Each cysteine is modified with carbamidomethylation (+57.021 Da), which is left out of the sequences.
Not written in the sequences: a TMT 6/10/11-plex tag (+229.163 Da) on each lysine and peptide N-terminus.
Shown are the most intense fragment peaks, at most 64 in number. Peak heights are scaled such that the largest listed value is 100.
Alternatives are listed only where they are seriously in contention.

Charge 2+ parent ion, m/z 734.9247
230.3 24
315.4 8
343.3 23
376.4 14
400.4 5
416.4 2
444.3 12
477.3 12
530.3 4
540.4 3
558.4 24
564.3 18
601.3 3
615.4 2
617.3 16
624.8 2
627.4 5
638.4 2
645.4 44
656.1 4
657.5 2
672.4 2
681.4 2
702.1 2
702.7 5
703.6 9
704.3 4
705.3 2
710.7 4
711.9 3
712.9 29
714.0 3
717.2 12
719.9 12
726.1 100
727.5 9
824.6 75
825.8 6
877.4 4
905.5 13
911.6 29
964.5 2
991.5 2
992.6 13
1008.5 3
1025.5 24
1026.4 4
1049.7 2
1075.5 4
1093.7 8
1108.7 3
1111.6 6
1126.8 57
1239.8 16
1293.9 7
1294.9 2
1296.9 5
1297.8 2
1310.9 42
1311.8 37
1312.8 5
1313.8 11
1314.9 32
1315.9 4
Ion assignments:
y1 +K	376.4
y2 +T	477.3
y3 +S	564.3
y4 +Y	727.5
y5 +P	824.6
y6 +S	911.6
y7 +N	1025.5
y8 +T	1126.8
b1 +L	343.3
b2 +T	444.3
b3 +N	558.4
b4 +S	645.4
b6 +PY	905.5
b7 +S	992.6
b8 +T	1093.7
y7-NH3	1008.5
y8-H2O	1108.7
b3-H2O	540.4
b4-H2O	627.4
b8-H2O	1075.5
a1	315.4
a2	416.4
a3	530.3
precursor-H2O^2	726.1
y7 M+1	1026.4
What it could be: {"LTNSPYSTK": "confident, 99%"}
Modified residues: only the fixed ones; Monoisotopic mass: 1467.8339 Da; Intensity explained: 60%; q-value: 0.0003; Source protein: Uncharacterized protein (PAPYR_6470, A0ABQ8UKE6); Location: 802-810; Taxon: Paratrimastix pyriformis; Measured neutral mass: 1467.835 Da; Order not shown by the fragments: none

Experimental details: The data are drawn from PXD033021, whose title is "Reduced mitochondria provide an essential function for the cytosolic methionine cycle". The sample was sourced from Paratrimastix pyriformis. The study maps the subcellular proteome of the free-living anaerobic flagellate Paratrimastix pyriformis, which has reduced mitochondria, using LOPIT. Differential centrifugation fractions were TMT-labelled, pooled into one multiplex and split into high-pH reversed-phase fractions, to assign proteins to organelles including those of one-carbon folate metabolism. Sample details: material: cells; tmt channels: differential centrifugation subcellular fractions (LOPIT). Digestion protease: trypsin. Measured on Orbitrap Fusion (CID). Fragments were measured at unit resolution, so match them within 0.5 m/z.